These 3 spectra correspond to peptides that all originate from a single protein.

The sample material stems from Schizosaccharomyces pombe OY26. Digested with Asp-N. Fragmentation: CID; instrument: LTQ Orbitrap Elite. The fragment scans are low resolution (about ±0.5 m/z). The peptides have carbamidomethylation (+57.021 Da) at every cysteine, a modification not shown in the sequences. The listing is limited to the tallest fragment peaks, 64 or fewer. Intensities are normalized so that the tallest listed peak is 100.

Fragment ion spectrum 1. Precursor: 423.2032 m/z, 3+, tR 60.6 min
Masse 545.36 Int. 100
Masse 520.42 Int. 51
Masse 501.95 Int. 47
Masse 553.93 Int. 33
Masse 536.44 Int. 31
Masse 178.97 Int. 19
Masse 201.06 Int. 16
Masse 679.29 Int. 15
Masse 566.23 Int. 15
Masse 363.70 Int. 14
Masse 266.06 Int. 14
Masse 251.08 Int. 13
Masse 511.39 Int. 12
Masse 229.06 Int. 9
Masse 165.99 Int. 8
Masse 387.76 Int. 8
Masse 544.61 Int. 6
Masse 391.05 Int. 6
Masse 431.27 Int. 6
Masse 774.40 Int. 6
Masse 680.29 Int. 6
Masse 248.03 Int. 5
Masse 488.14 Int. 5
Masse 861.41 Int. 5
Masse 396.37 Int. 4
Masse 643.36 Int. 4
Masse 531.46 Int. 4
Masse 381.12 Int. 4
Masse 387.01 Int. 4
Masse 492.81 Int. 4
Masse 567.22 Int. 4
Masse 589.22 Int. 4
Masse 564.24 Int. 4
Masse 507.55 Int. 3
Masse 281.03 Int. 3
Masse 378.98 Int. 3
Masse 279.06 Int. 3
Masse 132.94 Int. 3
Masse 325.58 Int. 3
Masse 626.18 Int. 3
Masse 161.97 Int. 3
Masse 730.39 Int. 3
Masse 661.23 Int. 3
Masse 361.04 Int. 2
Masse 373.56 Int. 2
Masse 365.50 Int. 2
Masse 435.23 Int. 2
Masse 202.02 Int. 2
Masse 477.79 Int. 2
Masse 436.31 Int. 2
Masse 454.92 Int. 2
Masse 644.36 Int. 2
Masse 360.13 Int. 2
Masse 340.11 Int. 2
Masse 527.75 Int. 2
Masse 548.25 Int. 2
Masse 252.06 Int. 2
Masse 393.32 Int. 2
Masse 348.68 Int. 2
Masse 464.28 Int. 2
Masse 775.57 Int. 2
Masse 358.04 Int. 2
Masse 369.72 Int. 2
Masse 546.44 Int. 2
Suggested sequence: DIMKRGLGMSC
ID confidence: 99%
Next best: none found
Explained peaks: 178.97 is y1; 201.06 is a2; 229.06 is b2; 248.03 is y2-H2O; 266.06 is y2; 488.14 is b4; 501.95 is b9^2+; 511.39 is y9-H2O^2+; 520.42 is y9^2+; 536.44 is b10-H2O^2+; 545.36 is b10^2+

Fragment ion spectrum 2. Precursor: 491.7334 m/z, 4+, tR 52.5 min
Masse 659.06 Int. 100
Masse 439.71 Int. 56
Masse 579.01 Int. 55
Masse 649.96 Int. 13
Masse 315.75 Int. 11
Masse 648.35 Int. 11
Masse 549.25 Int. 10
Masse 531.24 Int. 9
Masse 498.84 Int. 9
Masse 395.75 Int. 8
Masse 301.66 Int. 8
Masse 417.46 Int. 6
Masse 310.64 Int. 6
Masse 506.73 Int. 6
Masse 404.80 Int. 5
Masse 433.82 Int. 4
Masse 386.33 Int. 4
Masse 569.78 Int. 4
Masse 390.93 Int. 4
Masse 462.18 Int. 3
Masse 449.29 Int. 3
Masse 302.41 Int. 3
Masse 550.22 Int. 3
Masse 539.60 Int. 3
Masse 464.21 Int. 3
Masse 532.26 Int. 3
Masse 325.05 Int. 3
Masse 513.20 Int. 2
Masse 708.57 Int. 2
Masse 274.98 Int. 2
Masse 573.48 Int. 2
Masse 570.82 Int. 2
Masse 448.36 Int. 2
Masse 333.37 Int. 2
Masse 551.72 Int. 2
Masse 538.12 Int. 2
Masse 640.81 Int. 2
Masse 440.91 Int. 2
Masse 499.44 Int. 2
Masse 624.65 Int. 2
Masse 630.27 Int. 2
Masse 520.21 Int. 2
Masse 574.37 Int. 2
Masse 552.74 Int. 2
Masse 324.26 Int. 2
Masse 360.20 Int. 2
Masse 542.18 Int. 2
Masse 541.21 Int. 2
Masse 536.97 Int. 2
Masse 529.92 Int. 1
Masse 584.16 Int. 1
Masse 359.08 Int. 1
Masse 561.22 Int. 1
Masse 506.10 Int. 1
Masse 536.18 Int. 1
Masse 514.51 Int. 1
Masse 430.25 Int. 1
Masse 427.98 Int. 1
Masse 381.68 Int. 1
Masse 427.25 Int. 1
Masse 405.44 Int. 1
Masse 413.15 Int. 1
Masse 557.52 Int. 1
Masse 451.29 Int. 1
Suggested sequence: DKGFTVCCYNRTTSRV
ID confidence: 99%
Next best: none found
Explained peaks: 315.75 is b6-H2O^2+; 439.71 is y10^3+; 462.18 is y4; 498.84 is y8^2+; 531.24 is b5-H2O; 549.25 is b5; 550.22 is b5 isotope; 579.01 is y9^2+; 648.35 is b6; 649.96 is y10-H2O^2+; 659.06 is y10^2+

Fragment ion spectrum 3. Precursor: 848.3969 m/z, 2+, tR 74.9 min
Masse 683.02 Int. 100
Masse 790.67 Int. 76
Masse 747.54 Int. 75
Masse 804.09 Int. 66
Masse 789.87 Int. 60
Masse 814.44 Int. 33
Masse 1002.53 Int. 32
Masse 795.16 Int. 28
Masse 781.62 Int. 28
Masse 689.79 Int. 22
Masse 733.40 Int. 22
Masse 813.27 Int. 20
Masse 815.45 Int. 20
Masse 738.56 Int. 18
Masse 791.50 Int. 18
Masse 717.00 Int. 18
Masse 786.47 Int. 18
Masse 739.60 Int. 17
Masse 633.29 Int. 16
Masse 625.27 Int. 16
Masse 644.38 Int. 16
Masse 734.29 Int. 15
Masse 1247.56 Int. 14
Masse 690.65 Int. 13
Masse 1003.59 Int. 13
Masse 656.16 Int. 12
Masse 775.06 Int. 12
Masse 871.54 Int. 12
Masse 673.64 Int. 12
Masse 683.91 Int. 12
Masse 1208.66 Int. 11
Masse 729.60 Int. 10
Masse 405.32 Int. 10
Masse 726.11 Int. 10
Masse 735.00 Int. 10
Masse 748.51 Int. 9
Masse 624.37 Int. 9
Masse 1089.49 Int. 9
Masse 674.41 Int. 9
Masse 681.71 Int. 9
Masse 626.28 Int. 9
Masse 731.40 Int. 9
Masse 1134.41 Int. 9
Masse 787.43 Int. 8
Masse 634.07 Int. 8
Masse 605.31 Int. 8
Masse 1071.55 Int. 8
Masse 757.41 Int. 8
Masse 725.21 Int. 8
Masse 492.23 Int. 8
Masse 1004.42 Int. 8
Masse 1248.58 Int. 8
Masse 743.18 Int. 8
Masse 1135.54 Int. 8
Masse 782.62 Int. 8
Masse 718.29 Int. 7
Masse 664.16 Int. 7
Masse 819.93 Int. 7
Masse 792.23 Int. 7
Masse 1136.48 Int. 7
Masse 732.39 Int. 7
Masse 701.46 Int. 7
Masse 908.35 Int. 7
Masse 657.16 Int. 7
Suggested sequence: DIMKRGLGMSCDEIA
ID confidence: 99%
Next best: none found
Explained peaks: 644.38 is b5; 683.02 is b12^2+; 701.46 is b6; 747.54 is b13^2+; 790.67 is y14^2+; 804.09 is b14^2+; 814.44 is b7; 815.45 is b7 isotope; 871.54 is b8; 1002.53 is b9; 1003.59 is b9 isotope; 1071.55 is b10-H2O; 1089.49 is b10; 1208.66 is y11

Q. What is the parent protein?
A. 6-phosphogluconate dehydrogenase, decarboxylating (SPBC660.16, P78812).

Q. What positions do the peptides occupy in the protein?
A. DKGFTVCCYNRTTSRV (27-42), DIMKRGLGMSC (206-216), DIMKRGLGMSCDEIA (206-220).

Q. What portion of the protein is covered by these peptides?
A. Sequence coverage is 6% (31 of 492 residues).